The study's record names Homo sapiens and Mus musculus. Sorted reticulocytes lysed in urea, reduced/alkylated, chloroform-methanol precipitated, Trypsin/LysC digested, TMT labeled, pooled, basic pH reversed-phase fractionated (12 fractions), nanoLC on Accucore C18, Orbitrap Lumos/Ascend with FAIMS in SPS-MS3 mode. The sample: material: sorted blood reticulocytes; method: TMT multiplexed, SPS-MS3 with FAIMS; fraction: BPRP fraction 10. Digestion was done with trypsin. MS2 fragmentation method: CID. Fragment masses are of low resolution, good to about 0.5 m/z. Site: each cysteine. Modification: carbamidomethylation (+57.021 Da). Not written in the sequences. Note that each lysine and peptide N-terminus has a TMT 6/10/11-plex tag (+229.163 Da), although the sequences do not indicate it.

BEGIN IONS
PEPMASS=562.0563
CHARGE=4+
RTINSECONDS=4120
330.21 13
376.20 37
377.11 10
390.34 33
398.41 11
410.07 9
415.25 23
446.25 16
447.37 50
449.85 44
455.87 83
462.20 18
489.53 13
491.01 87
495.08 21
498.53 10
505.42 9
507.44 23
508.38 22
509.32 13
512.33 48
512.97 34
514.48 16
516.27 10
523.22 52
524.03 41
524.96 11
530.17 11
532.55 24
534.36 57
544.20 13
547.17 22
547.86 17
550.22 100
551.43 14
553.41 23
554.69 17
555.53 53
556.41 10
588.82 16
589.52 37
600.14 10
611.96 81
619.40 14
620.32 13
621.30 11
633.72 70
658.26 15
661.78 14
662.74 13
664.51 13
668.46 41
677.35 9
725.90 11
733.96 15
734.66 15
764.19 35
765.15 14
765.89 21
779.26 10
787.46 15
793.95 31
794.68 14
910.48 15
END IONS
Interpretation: no confident match